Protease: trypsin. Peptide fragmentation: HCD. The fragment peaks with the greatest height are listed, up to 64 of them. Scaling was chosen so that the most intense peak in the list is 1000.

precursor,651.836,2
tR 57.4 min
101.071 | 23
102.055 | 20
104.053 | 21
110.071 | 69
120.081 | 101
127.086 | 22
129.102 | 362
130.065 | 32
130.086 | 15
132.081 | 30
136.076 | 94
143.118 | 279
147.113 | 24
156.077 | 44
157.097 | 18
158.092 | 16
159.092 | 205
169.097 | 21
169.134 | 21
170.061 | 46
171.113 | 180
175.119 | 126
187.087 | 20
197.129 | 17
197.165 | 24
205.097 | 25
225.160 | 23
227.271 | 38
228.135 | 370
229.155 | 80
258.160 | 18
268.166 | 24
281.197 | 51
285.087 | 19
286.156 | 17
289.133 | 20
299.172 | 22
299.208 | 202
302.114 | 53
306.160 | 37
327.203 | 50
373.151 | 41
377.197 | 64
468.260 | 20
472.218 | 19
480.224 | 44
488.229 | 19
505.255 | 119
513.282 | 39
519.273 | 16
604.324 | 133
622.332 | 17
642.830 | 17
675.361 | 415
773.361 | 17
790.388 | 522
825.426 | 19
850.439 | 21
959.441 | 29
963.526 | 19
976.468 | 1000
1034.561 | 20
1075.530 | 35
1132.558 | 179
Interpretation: GLGVWDAVQAMR (99%)
PTMs: none
Molecular formula: C57H91N17O16S
Calculated monoisotopic mass: 1301.6550 Da
Share of listed intensity explained: 83%
Precursor neutral mass: 1301.657 Da
Order taken from the database: G1-L2
Matched peaks: 101.07 is imm Q, 104.05 is imm M, 129.10 is GV-CO internal, 143.12 is a2, 157.10 is GV internal, 158.09 is y1-NH3, 159.09 is imm W, 171.11 is b2, 175.12 is y1, 228.14 is b3, 258.16 is VW-CO internal, 286.16 is VW internal, 289.13 is y2-NH3, 299.17 is AVQ internal, 299.21 is a4, 302.11 is WD internal, 306.16 is y2, 327.20 is b4, 373.15 is WDA internal, 377.20 is y3, 472.22 is VWDA internal, 480.22 is y8-NH3²⁺, 488.23 is y4-NH3, 505.26 is y4, 513.28 is b5, 604.32 is y5, 642.83 is precursor-H2O²⁺, 675.36 is y6, 773.36 is y7-NH3, 790.39 is y7, 959.44 is y8-NH3, 976.47 is y8, 1075.53 is y9, 1132.56 is y10
Likely also present: APVALLDFAASAR (2+, m/z 651.36): 169.10 is b2, 268.17 is b3, 622.33 is y6, 850.44 is y8, 963.53 is y9, 1034.56 is y10